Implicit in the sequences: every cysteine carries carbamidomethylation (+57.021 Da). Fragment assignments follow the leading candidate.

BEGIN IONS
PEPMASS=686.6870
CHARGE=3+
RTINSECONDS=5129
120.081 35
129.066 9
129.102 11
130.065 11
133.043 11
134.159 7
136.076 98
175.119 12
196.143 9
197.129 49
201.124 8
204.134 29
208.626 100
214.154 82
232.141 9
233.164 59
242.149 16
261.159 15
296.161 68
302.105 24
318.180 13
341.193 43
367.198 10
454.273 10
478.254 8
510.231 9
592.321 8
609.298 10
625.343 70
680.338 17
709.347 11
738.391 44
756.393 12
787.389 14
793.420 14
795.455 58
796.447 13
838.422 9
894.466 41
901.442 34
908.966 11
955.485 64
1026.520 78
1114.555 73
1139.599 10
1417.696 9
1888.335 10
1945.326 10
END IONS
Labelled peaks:
204.134  y2
341.193  y3
454.273  y4
625.343  y6
795.455  y8
955.485  y9
1026.520  y10
1139.599  y11
1417.696  y13
709.347  y13(2+)
787.389  y15(2+)
908.966  y18(2+)
242.149  b2
756.393  b8
129.102  y1-18
296.161  b3-17
367.198  b4-17
738.391  b8-18
901.442  b9-18
214.154  a2
133.043  Imm-C(cam)
136.076  Imm-Y
Proposed sequence: QIAATGVDYLACGIGNIHGK
Match confidence: secure, 99%
Theoretical neutral mass: 2057.0364 Da; Mass error: +1.3 ppm; Intensity explained: 58%; Bonds covered: 12 of 19; Protein match: Fructose-1,6-bisphosphate aldolase, class II (BSQ49_08535, A0A3Q8CKL4); Location: 161-180; Species: Liquorilactobacillus hordei; Observed mass: 2057.039 Da; Order not shown by the fragments: Q1-I2, A3-T5, G6-V7, G13-I14, G15-N16, G19-K20

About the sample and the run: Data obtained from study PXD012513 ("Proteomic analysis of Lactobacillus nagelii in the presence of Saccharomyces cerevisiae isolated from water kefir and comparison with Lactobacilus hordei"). Conditions of this sample: organism: Liquorilactobacillus hordei; strain: TMW 1.1822; material: whole culture cells; treatment: none (single culture); time: 10 hour; medium: water kefir medium. The proteins were cleaved with trypsin. Precursors were fragmented using HCD; instrument: Q Exactive HF.